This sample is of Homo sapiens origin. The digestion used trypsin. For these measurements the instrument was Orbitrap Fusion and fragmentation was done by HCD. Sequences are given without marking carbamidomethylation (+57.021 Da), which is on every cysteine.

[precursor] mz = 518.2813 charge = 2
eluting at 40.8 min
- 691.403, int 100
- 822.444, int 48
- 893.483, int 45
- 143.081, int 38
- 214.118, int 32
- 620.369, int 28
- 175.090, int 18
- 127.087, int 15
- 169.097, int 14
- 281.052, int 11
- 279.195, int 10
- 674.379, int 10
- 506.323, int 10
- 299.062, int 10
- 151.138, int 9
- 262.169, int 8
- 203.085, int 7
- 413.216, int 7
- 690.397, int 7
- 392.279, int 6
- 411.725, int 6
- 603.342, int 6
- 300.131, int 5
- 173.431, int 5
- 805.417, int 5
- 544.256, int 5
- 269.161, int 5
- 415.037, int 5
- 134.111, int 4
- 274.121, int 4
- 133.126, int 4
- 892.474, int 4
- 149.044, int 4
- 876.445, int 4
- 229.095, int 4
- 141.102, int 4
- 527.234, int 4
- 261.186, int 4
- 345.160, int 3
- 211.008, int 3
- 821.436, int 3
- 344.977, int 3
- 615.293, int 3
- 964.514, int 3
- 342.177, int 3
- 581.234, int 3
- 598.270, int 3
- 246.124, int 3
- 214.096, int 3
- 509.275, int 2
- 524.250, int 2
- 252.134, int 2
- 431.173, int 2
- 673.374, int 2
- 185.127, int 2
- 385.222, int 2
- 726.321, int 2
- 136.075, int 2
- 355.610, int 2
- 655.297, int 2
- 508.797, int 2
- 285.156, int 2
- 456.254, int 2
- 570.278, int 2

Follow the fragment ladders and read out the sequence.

The precursor has m/z 518.2813 and charge 2+, which gives a neutral mass of 1034.548 Da.

y-ion series, C-terminus onward, starting at 19.018 (water plus a proton):
y1 151.138: +132.120 = K(+4.03)
y2 279.195: +128.057 = Q
y3 392.279: +113.084 = L/I
y4 506.323: +114.044 = N
y5 620.369: +114.046 = N
y6 691.403: +71.034 = A
y7 822.444: +131.041 = M
y8 893.483: +71.039 = A
y9 964.514: +71.031 = A
End of the y ladder to MH+: 71.04 = A

b series, read from the N-terminus, starting from a proton (1.007):
b2 143.081: +142.074 = perhaps A + A
b3 214.118: +71.037 = A
b4 345.160: +131.042 = M

Peptide match AAAMANNLQK(+4.03); calc. mass 1034.548 Da. These steps cannot tell L from I.

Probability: 99%
Annotation: 151.138 is y1 | 279.195 is y2 | 392.279 is y3 | 506.323 is y4 | 620.369 is y5 | 691.403 is y6 | 822.444 is y7 | 411.725 is y7 2+ | 893.483 is y8 | 964.514 is y9 | 143.081 is b2 | 214.118 is b3 | 345.160 is b4 | 133.126 is y1-H2O | 134.111 is y1-NH3 | 261.186 is y2-H2O | 262.169 is y2-NH3 | 603.342 is y5-NH3 | 674.379 is y6-NH3 | 805.417 is y7-NH3 | 876.445 is y8-NH3 | 509.275 is precursor-H2O 2+ | 175.090 is internal AM-CO | 203.085 is internal AM | 229.095 is internal NN | 274.121 is internal AAM | 300.131 is internal ANN | 342.177 is internal NNL | 413.216 is internal ANNL | 431.173 is internal MANN